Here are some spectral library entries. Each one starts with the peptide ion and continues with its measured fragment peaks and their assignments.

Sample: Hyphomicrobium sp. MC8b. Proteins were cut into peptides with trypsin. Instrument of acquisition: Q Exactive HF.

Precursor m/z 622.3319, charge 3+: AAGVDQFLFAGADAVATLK
(129.065, 31) (int. AG)
(129.102, 50) (y1-18)
(130.086, 29) (y1-17)
(143.081, 34) (b2)
(147.113, 50) (y1)
(155.117, 21)
(183.113, 35)
(187.143, 59) (int. TL-28)
(191.117, 22) (int. FA-28)
(200.103, 26) (b3)
(200.139, 92)
(215.138, 19) (int. TL)
(219.112, 27) (int. FA)
(228.135, 44) (int. AGV)
(233.166, 38) (int. FL-28)
(240.133, 23)
(244.093, 70) (int. DQ)
(258.107, 18) (int. ADA)
(260.196, 29) (y2)
(261.159, 25) (int. FL)
(271.176, 20) (a4)
(276.133, 23) (int. QF)
(294.181, 19)
(299.170, 33) (b4)
(315.130, 43) (int. AGAD)
(361.245, 45) (y3)
(391.158, 37) (int. DQF)
(414.197, 23) (b5)
(414.267, 21) (y4-18)
(432.281, 67) (y4)
(441.250, 12)
(531.351, 41) (y5)
(602.383, 46) (y6)
(689.317, 36) (b7)
(717.413, 59) (y7)
(788.446, 21) (y8)
(802.409, 21) (b8)
(845.475, 100) (y9)
(916.511, 55) (y10)
(1063.565, 26) (y11)
How sure: confident, 99%